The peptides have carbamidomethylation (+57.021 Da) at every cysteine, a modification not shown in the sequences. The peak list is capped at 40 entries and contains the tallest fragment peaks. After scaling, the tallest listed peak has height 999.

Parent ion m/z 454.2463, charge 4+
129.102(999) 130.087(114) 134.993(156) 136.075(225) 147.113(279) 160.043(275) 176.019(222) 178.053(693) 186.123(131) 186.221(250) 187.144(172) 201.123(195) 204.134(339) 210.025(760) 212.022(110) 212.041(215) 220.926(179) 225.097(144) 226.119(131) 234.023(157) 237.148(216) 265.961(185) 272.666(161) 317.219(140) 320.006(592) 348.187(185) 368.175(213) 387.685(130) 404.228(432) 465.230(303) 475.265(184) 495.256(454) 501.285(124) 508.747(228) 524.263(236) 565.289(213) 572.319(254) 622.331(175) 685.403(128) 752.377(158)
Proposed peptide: AGKFPALLSHQESMIGK
Assignment confidence: confident
Theoretical neutral mass: 1812.9556 Da
Error: +0.3 ppm
Matched intensity: 35%
Backbone bonds with an ion: 9 of 16
From protein: Large ribosomal subunit protein uL1 (RpL10Ab, Q9VTP4)
Position in protein: 131-147
Species: Drosophila melanogaster
Precursor neutral mass: 1812.956 Da
Order not fixed by the main ion series: A1-F4, H10-M14
Fragment assignments: y1-H2O at 129.102; y1-NH3 at 130.087; y1 at 147.113; y2-H2O at 186.123; y2 at 204.134; y3 at 317.219; b4 at 404.228; y8^2 at 465.230; b5 at 501.285; y9^2 at 508.747; y10^2 at 565.289; b6 at 572.319; b7 at 685.403

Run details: The specimen is from Drosophila melanogaster. Whole flies lysed, anti-GFP immunoprecipitation (uMACS), methanol/ammonium acetate precipitation, reduction-alkylation, trypsin digestion; nanoLC C18 reversed-phase, Q Exactive Plus, positive mode DDA, HCD; spectral counting. Recorded for this sample: material: whole adult flies; extract: anti-GFP immunoprecipitate. Protein digestion was performed with trypsin.